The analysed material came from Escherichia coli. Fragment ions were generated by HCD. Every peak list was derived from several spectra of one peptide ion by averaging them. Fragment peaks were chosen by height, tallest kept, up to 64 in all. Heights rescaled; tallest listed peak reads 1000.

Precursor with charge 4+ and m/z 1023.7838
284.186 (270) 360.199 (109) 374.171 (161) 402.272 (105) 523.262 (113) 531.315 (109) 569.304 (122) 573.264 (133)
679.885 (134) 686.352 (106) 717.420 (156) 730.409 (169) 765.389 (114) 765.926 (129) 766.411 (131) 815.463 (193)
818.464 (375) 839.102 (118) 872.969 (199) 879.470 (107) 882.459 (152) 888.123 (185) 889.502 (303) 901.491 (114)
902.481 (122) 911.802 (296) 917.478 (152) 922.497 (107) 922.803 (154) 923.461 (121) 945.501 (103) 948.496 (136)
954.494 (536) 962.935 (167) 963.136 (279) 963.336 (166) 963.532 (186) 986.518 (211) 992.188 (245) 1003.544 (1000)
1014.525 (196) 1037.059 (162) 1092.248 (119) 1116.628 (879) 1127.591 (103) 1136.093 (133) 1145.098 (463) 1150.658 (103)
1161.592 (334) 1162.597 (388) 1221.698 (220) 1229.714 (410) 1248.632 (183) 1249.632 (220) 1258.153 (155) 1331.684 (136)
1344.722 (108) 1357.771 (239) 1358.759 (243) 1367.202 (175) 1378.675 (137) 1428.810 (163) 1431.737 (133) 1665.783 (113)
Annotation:
374.171 → int. PEF
402.272 → y4
531.315 → y5
569.304 → b5
679.885 → b13++
717.420 → y7
730.409 → b14++
765.926 → b15++
815.463 → b16++
818.464 → y8
839.102 → b24+++
872.969 → b17++
888.123 → b25+++
889.502 → y9
902.481 → y17++
911.802 → b26+++
963.532 → b19-H2O++
986.518 → y10-H2O
1037.059 → b20++
1136.093 → b22-H2O++
1145.098 → b22++
1150.658 → b11
1221.698 → b12
1249.632 → b24-NH3++
1258.153 → b24++
1331.684 → b25++
1358.759 → b13
1367.202 → b26++
1431.737 → b27++
Peptide: SIRPDIIVNAAAHTAVDKAESEPEFAQ(deam)LIN(deam)ATSVEAIAK
Confidence: 0.99
Alternatives: none close
Monoisotopic mass: 4091.1063 Da | Matched intensity: 41% | Protein: dTDP-4-dehydrorhamnose reductase (rfbD, P37760) | Residues: 52-90 | Order not fixed by the main ion series: S1-D5, I6-A11, K18-E20, S21-E22, P23-E24, L28-N30, S33-V34, A36-K39